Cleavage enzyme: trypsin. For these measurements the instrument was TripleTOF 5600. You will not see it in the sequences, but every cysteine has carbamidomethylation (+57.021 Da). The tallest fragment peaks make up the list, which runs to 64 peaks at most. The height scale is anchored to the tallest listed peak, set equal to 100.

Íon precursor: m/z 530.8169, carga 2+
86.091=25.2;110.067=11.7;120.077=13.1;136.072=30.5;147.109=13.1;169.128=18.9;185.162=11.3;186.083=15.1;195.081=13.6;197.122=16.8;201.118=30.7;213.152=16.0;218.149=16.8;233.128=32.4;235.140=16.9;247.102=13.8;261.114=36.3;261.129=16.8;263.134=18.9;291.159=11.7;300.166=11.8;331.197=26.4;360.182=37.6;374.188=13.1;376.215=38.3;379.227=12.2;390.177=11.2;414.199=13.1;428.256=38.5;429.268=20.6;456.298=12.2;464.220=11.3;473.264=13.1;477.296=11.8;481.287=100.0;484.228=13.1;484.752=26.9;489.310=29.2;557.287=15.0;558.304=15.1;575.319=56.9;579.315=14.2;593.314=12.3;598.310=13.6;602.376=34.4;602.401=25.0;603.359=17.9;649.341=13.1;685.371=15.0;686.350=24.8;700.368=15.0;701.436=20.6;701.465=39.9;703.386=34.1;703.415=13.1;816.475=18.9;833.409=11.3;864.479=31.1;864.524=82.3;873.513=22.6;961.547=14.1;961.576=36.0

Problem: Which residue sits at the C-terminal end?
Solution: K, that is, lysine.

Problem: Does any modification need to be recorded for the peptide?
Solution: No reportable modification.

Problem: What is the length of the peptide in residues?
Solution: Residue count: 10.

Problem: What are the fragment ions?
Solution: 218.15 [y2 +AK], 376.22 [y4 +SA], 489.31 [y5 +I], 602.38 [y6 +I], 701.47 [y7 +V], 864.52 [y8 +Y], 961.58 [y9 +P], 481.29 [y9++]

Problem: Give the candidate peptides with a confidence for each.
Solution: VPYVIISAAK
P(correct): 99%

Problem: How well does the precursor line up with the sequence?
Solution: Computed m/z 530.8237, giving -12.8 ppm error.